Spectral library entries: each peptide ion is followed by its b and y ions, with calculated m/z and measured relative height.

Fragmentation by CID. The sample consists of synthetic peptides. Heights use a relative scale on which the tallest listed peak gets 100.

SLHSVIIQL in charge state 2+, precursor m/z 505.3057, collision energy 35
pic 201.123 intensité 1 b2
pic 260.160 intensité 14 y2
pic 319.187 intensité 1 b6^2
pic 338.182 intensité 1 b3
pic 373.245 intensité 11 y3
pic 375.729 intensité 10 b7^2
pic 405.248 intensité 1 y7^2
pic 425.214 intensité 1 b4
pic 439.758 intensité 100 b8^2
pic 461.790 intensité 1 y8^2
pic 486.329 intensité 3 y4
pic 524.283 intensité 4 b5
pic 585.397 intensité 1 y5
pic 637.367 intensité 25 b6
pic 672.429 intensité 1 y6
pic 750.451 intensité 38 b7
pic 809.488 intensité 1 y7
pic 878.509 intensité 16 b8

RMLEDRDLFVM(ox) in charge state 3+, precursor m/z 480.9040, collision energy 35
pic 166.053 intensité 9 y1
pic 201.120 intensité 1 b3^2
pic 265.122 intensité 6 y2
pic 288.149 intensité 1 b2
pic 401.205 intensité 1 b6^2
pic 401.233 intensité 1 b3
pic 412.190 intensité 2 y3
pic 456.218 intensité 1 y7^2
pic 458.719 intensité 1 b7^2
pic 515.261 intensité 7 b8^2
pic 525.274 intensité 1 y4
pic 530.276 intensité 1 b4
pic 588.795 intensité 27 b9^2
pic 638.329 intensité 100 b10^2
pic 642.802 intensité 1 y10^2
pic 645.302 intensité 1 b5
pic 796.402 intensité 1 y6
pic 911.429 intensité 1 y7
pic 916.431 intensité 1 b7
pic 1029.515 intensité 1 b8

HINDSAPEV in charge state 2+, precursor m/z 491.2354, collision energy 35
pic 240.614 intensité 1 b4^2
pic 247.129 intensité 1 y2
pic 251.150 intensité 1 b2
pic 284.130 intensité 1 b5^2
pic 344.182 intensité 82 y3
pic 365.193 intensité 1 b3
pic 368.175 intensité 4 b7^2
pic 415.219 intensité 3 y4
pic 432.696 intensité 10 b8^2
pic 480.220 intensité 1 b4
pic 502.251 intensité 1 y5
pic 567.252 intensité 3 b5
pic 617.278 intensité 1 y6
pic 638.289 intensité 100 b6
pic 731.321 intensité 1 y7
pic 735.342 intensité 3 b7
pic 844.405 intensité 1 y8
pic 864.385 intensité 18 b8

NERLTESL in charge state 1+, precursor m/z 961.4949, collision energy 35
pic 348.177 intensité 3 y3
pic 400.194 intensité 19 b3
pic 449.224 intensité 1 y4
pic 513.278 intensité 6 b4
pic 562.308 intensité 4 y5
pic 614.326 intensité 10 b5
pic 718.409 intensité 93 y6
pic 743.368 intensité 100 b6
pic 830.400 intensité 23 b7
pic 847.452 intensité 11 y7

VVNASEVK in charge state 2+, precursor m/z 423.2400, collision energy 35
pic 147.113 intensité 2 y1
pic 199.144 intensité 26 b2
pic 246.181 intensité 4 y2
pic 267.150 intensité 1 y5^2
pic 313.187 intensité 5 b3
pic 324.172 intensité 1 y6^2
pic 373.706 intensité 3 y7^2
pic 375.224 intensité 1 y3
pic 384.224 intensité 3 b4
pic 462.256 intensité 6 y4
pic 471.256 intensité 1 b5
pic 533.293 intensité 8 y5
pic 600.299 intensité 2 b6
pic 647.336 intensité 100 y6
pic 699.367 intensité 2 b7
pic 746.404 intensité 4 y7

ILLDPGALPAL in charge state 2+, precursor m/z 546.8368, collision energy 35
pic 203.139 intensité 2 y2
pic 227.175 intensité 4 b2
pic 300.192 intensité 68 y3
pic 340.259 intensité 6 b3
pic 413.276 intensité 73 y4
pic 455.286 intensité 58 b4
pic 609.361 intensité 1 b6
pic 638.387 intensité 68 y7
pic 680.398 intensité 76 b7
pic 753.414 intensité 8 y8
pic 793.482 intensité 100 b8
pic 866.498 intensité 3 y9
pic 890.535 intensité 3 b9
pic 961.572 intensité 20 b10

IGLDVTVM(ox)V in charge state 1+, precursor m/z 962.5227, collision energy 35
pic 284.197 intensité 1 b3
pic 364.190 intensité 4 y3
pic 399.224 intensité 11 b4
pic 465.238 intensité 15 y4
pic 498.292 intensité 10 b5
pic 564.306 intensité 6 y5
pic 599.340 intensité 10 b6
pic 679.333 intensité 4 y6
pic 698.408 intensité 59 b7
pic 792.417 intensité 1 y7
pic 845.444 intensité 100 b8
pic 849.439 intensité 3 y8

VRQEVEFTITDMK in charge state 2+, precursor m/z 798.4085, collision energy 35
pic 256.177 intensité 3 b2
pic 278.153 intensité 24 y2
pic 371.198 intensité 1 b6^2
pic 384.235 intensité 4 b3
pic 393.180 intensité 13 y3
pic 428.218 intensité 4 y7^2
pic 494.228 intensité 21 y4
pic 495.256 intensité 6 b8^2
pic 513.278 intensité 19 b4
pic 542.273 intensité 10 y9^2
pic 602.322 intensité 9 b10^2
pic 606.794 intensité 8 y10^2
pic 607.312 intensité 17 y5
pic 612.346 intensité 23 b5
pic 659.836 intensité 9 b11^2
pic 708.360 intensité 22 y6
pic 725.356 intensité 27 b12^2
pic 741.389 intensité 41 b6
pic 748.874 intensité 19 y12^2
pic 855.428 intensité 23 y7
pic 888.457 intensité 25 b7
pic 984.471 intensité 15 y8
pic 989.505 intensité 21 b8
pic 1083.539 intensité 9 y9
pic 1102.589 intensité 29 b9
pic 1203.637 intensité 23 b10
pic 1212.582 intensité 7 y10
pic 1318.664 intensité 100 b11
pic 1340.640 intensité 10 y11
pic 1449.704 intensité 27 b12

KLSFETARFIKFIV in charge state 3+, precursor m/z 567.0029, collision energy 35
pic 165.113 intensité 1 b3^2
pic 231.170 intensité 7 y2
pic 242.186 intensité 3 b2
pic 303.168 intensité 1 b5^2
pic 310.213 intensité 1 y5^2
pic 329.218 intensité 5 b3
pic 378.239 intensité 2 y3
pic 389.211 intensité 5 b7^2
pic 467.261 intensité 11 b8^2
pic 476.287 intensité 5 b4
pic 497.316 intensité 3 y8^2
pic 506.334 intensité 7 y4
pic 540.795 intensité 11 b9^2
pic 547.840 intensité 23 y9^2
pic 597.338 intensité 14 b10^2
pic 605.329 intensité 5 b5
pic 612.361 intensité 4 y10^2
pic 619.418 intensité 2 y5
pic 661.385 intensité 28 b11^2
pic 685.895 intensité 12 y11^2
pic 706.377 intensité 11 b6
pic 729.411 intensité 84 y12^2
pic 734.919 intensité 16 b12^2
pic 766.486 intensité 2 y6
pic 777.414 intensité 5 b7
pic 785.953 intensité 100 y13^2
pic 791.461 intensité 16 b13^2
pic 922.587 intensité 1 y7
pic 933.515 intensité 10 b8
pic 993.624 intensité 1 y8
pic 1080.584 intensité 2 b9
pic 1094.672 intensité 1 y9
pic 1193.668 intensité 1 b10
pic 1223.715 intensité 1 y10

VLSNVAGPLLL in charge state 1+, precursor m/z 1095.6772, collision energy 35
pic 358.270 intensité 1 y3
pic 414.235 intensité 1 b4
pic 455.323 intensité 8 y4
pic 512.344 intensité 16 y5
pic 513.303 intensité 4 b5
pic 583.381 intensité 19 y6
pic 584.340 intensité 9 b6
pic 641.362 intensité 8 b7
pic 682.450 intensité 4 y7
pic 738.414 intensité 2 b8
pic 796.493 intensité 3 y8
pic 851.499 intensité 32 b9
pic 883.525 intensité 5 y9
pic 964.583 intensité 100 b10
pic 996.609 intensité 1 y10

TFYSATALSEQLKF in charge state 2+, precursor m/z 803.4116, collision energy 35
pic 249.123 intensité 4 b2
pic 294.181 intensité 21 y2
pic 407.265 intensité 7 y3
pic 412.187 intensité 7 b3
pic 468.263 intensité 1 y8^2
pic 499.219 intensité 8 b4
pic 535.324 intensité 11 y4
pic 554.306 intensité 1 y10^2
pic 570.256 intensité 11 b5
pic 664.366 intensité 28 y5
pic 671.304 intensité 13 b6
pic 679.354 intensité 23 y12^2
pic 720.872 intensité 81 b13^2
pic 742.341 intensité 24 b7
pic 751.398 intensité 55 y6
pic 855.425 intensité 61 b8
pic 864.483 intensité 31 y7
pic 935.520 intensité 20 y8
pic 942.457 intensité 16 b9
pic 1036.567 intensité 30 y9
pic 1071.499 intensité 6 b10
pic 1107.604 intensité 12 y10
pic 1194.636 intensité 15 y11
pic 1199.558 intensité 17 b11
pic 1312.642 intensité 100 b12
pic 1357.700 intensité 12 y12
pic 1440.737 intensité 5 b13

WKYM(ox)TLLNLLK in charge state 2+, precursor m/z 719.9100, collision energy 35
pic 260.197 intensité 3 y2
pic 300.708 intensité 1 y5^2
pic 315.182 intensité 14 b2
pic 357.250 intensité 1 y6^2
pic 373.281 intensité 2 y3
pic 420.210 intensité 1 b6^2
pic 478.245 intensité 9 b3
pic 481.291 intensité 1 y8^2
pic 487.324 intensité 10 y4
pic 533.773 intensité 2 b8^2
pic 562.823 intensité 2 y9^2
pic 590.315 intensité 5 b9^2
pic 600.408 intensité 9 y5
pic 625.280 intensité 5 b4
pic 626.870 intensité 23 y10^2
pic 646.857 intensité 3 b10^2
pic 713.492 intensité 6 y6
pic 726.328 intensité 1 b5
pic 814.540 intensité 14 y7
pic 839.412 intensité 4 b6
pic 952.496 intensité 8 b7
pic 961.575 intensité 22 y8
pic 1066.539 intensité 5 b8
pic 1124.638 intensité 100 y9
pic 1179.623 intensité 9 b9
pic 1252.733 intensité 1 y10
pic 1292.707 intensité 13 b10